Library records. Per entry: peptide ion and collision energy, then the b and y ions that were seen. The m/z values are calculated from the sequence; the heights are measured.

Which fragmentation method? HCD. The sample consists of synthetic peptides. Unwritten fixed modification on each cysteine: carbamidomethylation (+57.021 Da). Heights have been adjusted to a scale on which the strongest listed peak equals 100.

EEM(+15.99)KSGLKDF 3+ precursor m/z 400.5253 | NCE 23
1. (166.086 94) y1
2. (261.650 11) y4²⁺
3. (281.113 12) y2
4. (290.160 9) y5²⁺
5. (333.676 14) y6²⁺
6. (397.724 98) y7²⁺
7. (409.208 69) y3
8. (471.242 100) y8²⁺
9. (517.745 18) b9²⁺
10. (522.292 59) y4
11. (535.763 21) y9²⁺
12. (579.314 87) y5
13. (666.346 25) y6

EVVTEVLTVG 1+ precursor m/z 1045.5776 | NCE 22
1. (328.187 3) b3
2. (429.234 10) b4
3. (488.308 3) y5
4. (558.277 36) b5
5. (617.350 1) y6
6. (657.345 100) b6
7. (718.398 3) y7
8. (770.429 90) b7
9. (817.467 1) y8
10. (871.477 79) b8
11. (970.546 37) b9

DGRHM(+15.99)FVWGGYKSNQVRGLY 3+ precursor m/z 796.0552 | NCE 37
1. (182.081 22) y1
2. (307.129 22) b5²⁺
3. (329.157 19) b3
4. (380.663 36) b6²⁺
5. (430.198 12) b7²⁺
6. (466.216 17) b4
7. (508.288 11) y4
8. (532.796 13) y9²⁺
9. (551.748 9) b9²⁺
10. (607.356 15) y5
11. (613.251 8) b5
12. (671.349 8) y12²⁺
13. (735.415 14) y6
14. (760.320 11) b6
15. (764.389 8) y13²⁺
16. (849.458 24) y7
17. (859.388 18) b7
18. (936.490 100) y8
19. (1064.585 29) y9
20. (1227.648 6) y10
21. (1284.670 10) y11
22. (1341.691 23) y12

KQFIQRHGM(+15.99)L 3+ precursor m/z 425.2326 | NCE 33
1. (132.102 55) y1
2. (257.161 11) b2
3. (279.137 15) y2
4. (323.190 19) b5²⁺
5. (336.159 5) y3
6. (379.192 9) y6²⁺
7. (401.240 8) b6²⁺
8. (404.229 59) b3
9. (435.734 11) y7²⁺
10. (469.770 23) b7²⁺
11. (473.218 11) y4
12. (498.280 100) b8²⁺
13. (509.269 36) y8²⁺
14. (571.798 24) b9²⁺
15. (573.298 19) y9²⁺
16. (629.319 12) y5
17. (645.372 3) b5
18. (757.377 26) y6
19. (801.473 4) b6
20. (870.461 13) y7
21. (1017.530 2) y8

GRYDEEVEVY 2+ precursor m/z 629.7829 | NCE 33
1. (182.081 34) y1
2. (281.150 10) y2
3. (425.190 3) b7²⁺
4. (492.220 7) b4
5. (621.263 6) b5
6. (750.305 36) b6
7. (849.374 30) b7
8. (978.416 100) b8
9. (1077.485 11) b9

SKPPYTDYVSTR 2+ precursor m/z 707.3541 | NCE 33
1. (175.119 1) y1
2. (216.134 3) b2
3. (276.167 1) y2
4. (313.187 1) b3
5. (363.199 1) y3
6. (462.267 1) y4
7. (502.738 1) y8²⁺
8. (551.264 11) y9²⁺
9. (599.791 100) y10²⁺
10. (625.330 5) y5
11. (663.838 1) y11²⁺
12. (740.357 2) y6
13. (789.378 1) b7
14. (841.405 4) y7
15. (1004.468 4) y8
16. (1101.521 11) y9
17. (1198.574 8) y10